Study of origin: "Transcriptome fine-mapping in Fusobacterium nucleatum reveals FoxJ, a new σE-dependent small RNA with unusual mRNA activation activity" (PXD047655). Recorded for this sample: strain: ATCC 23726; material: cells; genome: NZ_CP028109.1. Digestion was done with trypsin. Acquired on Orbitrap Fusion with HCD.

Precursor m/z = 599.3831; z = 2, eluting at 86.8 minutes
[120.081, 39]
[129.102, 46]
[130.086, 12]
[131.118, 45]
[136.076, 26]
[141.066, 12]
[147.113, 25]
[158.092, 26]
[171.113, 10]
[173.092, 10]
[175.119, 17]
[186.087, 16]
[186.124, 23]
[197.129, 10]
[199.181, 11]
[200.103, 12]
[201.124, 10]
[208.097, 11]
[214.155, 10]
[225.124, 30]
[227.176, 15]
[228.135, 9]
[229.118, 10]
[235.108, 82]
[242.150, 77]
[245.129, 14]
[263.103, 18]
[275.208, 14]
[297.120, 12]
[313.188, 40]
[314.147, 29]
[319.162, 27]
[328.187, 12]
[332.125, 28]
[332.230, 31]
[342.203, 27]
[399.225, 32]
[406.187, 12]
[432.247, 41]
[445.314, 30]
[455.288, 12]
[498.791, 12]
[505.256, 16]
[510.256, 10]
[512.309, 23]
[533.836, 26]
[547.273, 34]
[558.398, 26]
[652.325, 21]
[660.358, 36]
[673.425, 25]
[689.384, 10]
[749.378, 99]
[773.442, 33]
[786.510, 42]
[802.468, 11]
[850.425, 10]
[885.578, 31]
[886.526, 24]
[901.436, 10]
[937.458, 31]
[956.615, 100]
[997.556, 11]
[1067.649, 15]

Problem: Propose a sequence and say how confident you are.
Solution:
#1 IQAVLDILGKK, very strong

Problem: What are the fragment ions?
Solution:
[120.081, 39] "unknown"
[129.102, 46] "y(1)-H2O"
[130.086, 12] "y(1)-NH3"
[131.118, 45] "unknown"
[136.076, 26] "unknown"
[141.066, 12] "unknown"
[147.113, 25] "y(1)"
[158.092, 26] "unknown"
[171.113, 10] "unknown"
[173.092, 10] "unknown"
[175.119, 17] "unknown"
[186.087, 16] "unknown"
[186.124, 23] "unknown"
[197.129, 10] "unknown"
[199.181, 11] "unknown"
[200.103, 12] "unknown"
[201.124, 10] "unknown"
[208.097, 11] "unknown"
[214.155, 10] "a(2)"
[225.124, 30] "b(2)-NH3"
[227.176, 15] "unknown"
[228.135, 9] "unknown"
[229.118, 10] "unknown"
[235.108, 82] "unknown"
[242.150, 77] "b(2)"
[245.129, 14] "unknown"
[263.103, 18] "unknown"
[275.208, 14] "y(2)"
[297.120, 12] "unknown"
[313.188, 40] "b(3)"
[314.147, 29] "unknown"
[319.162, 27] "unknown"
[328.187, 12] "int(VLD)"
[332.125, 28] "unknown"
[332.230, 31] "y(3)"
[342.203, 27] "int(LDI)"
[399.225, 32] "int(AVLD)"
[406.187, 12] "unknown"
[432.247, 41] "unknown"
[445.314, 30] "y(4)"
[455.288, 12] "int(LDIL)"
[498.791, 12] "unknown"
[505.256, 16] "unknown"
[510.256, 10] "unknown"
[512.309, 23] "unknown"
[533.836, 26] "y(10)-H2O²⁺"
[547.273, 34] "unknown"
[558.398, 26] "y(5)"
[652.325, 21] "unknown"
[660.358, 36] "unknown"
[673.425, 25] "y(6)"
[689.384, 10] "unknown"
[749.378, 99] "unknown"
[773.442, 33] "unknown"
[786.510, 42] "y(7)"
[802.468, 11] "unknown"
[850.425, 10] "unknown"
[885.578, 31] "y(8)"
[886.526, 24] "unknown"
[901.436, 10] "unknown"
[937.458, 31] "unknown"
[956.615, 100] "y(9)"
[997.556, 11] "unknown"
[1067.649, 15] "y(10)-NH3"
Further peaks fit a co-eluting peptide: NAQLLIDIGDK [z=2] - 186.09 [b(2)]; 314.15 [b(3)]; 319.16 [y(3)]; 432.25 [y(4)]; 547.27 [y(5)]; 660.36 [y(6)]; 773.44 [y(7)]; 886.53 [y(8)]